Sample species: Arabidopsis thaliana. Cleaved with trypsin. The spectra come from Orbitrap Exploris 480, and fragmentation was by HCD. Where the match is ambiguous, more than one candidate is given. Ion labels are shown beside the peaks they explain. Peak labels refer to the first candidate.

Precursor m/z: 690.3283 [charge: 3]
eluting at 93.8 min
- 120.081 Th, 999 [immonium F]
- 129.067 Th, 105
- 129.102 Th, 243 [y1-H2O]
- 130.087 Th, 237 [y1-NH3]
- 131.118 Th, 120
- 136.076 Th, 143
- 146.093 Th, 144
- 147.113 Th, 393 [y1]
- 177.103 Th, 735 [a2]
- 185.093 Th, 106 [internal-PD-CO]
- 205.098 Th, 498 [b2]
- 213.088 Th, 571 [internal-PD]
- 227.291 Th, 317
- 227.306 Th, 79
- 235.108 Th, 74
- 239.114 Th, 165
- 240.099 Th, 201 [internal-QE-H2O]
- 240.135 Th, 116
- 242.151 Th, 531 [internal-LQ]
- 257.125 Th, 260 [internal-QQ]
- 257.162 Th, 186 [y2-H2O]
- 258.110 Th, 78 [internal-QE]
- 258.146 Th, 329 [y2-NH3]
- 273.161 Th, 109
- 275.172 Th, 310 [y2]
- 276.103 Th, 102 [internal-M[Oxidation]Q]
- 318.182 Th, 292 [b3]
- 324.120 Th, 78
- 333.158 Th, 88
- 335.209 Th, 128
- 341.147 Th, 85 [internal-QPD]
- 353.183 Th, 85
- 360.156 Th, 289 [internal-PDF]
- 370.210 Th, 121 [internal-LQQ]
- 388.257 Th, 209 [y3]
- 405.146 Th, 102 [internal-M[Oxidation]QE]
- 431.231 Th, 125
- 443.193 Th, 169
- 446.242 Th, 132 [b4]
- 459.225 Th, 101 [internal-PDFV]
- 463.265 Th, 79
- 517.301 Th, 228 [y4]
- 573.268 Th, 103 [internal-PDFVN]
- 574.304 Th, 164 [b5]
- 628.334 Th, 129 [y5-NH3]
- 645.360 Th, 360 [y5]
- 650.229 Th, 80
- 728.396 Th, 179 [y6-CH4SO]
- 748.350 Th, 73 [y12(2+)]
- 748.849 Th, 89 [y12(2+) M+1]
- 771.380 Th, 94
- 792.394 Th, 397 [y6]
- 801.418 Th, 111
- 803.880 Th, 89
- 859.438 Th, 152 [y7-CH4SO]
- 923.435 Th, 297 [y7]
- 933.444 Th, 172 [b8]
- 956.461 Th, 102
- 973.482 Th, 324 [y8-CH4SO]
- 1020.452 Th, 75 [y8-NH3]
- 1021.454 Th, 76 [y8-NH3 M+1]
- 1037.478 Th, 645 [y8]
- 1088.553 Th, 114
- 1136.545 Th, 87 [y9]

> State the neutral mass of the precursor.
Evaluating 3 × (m/z − 1.00728) gives 2067.963 Da.

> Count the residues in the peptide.
Number of residues: 17.

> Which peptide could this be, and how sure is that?
GFLQQPDFVNMM[Oxidation]QEIQK 90%